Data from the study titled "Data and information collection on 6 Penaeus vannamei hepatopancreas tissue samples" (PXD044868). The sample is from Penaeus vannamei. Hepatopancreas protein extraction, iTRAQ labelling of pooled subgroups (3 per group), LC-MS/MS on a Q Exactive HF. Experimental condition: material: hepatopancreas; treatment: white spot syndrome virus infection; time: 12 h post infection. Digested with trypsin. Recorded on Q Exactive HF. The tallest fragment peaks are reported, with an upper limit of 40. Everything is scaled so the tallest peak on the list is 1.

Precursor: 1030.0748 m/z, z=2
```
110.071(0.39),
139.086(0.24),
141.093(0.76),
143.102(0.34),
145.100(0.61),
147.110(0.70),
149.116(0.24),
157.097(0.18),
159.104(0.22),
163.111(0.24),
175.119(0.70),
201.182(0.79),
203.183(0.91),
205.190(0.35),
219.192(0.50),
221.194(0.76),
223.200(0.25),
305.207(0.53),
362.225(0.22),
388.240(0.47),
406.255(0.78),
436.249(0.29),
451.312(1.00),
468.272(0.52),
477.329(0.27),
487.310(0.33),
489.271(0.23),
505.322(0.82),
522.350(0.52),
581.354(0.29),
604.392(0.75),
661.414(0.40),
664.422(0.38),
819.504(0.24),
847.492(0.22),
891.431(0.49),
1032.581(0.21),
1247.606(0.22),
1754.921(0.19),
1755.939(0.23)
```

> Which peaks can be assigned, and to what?
mz,ion
451.312,y1
505.322,b2
406.255,b1
604.392,b3
305.207,whole tag
522.350,y2
661.414,b4
664.422,y4
487.310,b2-H2O
477.329,a2
847.492,b5
1032.581,b8

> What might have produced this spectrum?
[iTRAQ8plex]-TVVGWGGAFTDAAAK[iTRAQ8plex] (confidence 99%)

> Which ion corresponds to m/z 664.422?
Peak at m/z 664.422, assigned y4: the last 4 residues (AAAK), charge 1+.

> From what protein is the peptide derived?
Glucosylceramidase (C7M84_005259, A0A423TIA5), residues 103 to 117 (not unique: other genes encoding it, 1).

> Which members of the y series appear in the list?
y1, y2 and y4.

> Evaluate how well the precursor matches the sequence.
Calc. m/z 1030.0753, error -0.4 ppm.